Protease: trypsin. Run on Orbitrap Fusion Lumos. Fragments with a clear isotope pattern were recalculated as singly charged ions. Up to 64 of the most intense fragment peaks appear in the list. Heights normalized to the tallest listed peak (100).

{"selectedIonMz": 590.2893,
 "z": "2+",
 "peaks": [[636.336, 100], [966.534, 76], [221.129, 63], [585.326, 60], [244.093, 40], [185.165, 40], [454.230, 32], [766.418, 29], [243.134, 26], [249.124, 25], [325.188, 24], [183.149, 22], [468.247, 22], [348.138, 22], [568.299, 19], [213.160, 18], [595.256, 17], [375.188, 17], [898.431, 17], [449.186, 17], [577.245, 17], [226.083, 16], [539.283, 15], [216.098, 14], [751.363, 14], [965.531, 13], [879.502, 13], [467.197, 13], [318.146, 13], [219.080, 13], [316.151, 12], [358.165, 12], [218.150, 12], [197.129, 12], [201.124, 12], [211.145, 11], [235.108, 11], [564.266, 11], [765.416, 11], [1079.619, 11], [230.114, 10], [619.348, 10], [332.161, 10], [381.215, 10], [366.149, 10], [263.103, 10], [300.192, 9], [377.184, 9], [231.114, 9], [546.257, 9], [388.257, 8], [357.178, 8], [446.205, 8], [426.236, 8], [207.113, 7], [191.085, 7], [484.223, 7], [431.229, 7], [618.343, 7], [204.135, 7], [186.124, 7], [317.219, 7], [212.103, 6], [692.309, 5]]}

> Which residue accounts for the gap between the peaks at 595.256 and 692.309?
The step is 97.053; proline (P) has residue mass 97.053 and matches it.

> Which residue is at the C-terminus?
Leucine or isoleucine, written L/I.

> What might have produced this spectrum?
MSFTQPINEI
Reliability: 0.99
Not ruled out: nothing close

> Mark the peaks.
375.188 -> y3 | 585.326 -> y5 | 219.080 -> b2 | 366.149 -> b3 | 467.197 -> b4 | 595.256 -> b5 | 692.309 -> b6 | 243.134 -> y2-H2O | 357.178 -> y3-H2O | 358.165 -> y3-NH3 | 568.299 -> y5-NH3 | 348.138 -> b3-H2O | 449.186 -> b4-H2O | 577.245 -> b5-H2O | 191.085 -> a2 | 325.188 -> int(PIN) | 377.184 -> int(FTQ) | 454.230 -> int(PINE)

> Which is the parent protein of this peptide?
Nucleoporin NUP82 (NUP82, P40368), residues 479 to 488.